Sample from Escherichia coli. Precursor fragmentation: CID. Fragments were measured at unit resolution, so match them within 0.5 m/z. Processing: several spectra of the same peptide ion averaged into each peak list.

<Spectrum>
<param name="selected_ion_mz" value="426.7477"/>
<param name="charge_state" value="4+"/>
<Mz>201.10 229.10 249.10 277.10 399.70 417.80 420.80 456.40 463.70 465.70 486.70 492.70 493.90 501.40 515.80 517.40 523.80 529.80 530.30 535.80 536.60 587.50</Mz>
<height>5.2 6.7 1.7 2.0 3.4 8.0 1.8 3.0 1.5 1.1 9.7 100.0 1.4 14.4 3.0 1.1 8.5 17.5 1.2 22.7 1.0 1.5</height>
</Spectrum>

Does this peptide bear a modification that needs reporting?
The answer is no.

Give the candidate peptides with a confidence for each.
{"VESSKDFLIATLKPR": "firm, 99%"}

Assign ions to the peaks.
mz,ion
492.70,y13^3
535.80,y14^3
529.80,y9^2
501.40,b9-18^2
229.10,b2
201.10,a2
399.70,y7^2
456.40,y8^2

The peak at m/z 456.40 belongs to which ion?
m/z 456.40 is assigned as y8^2, that is, the last 8 residues (LIATLKPR), charge 2+.

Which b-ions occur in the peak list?
b2.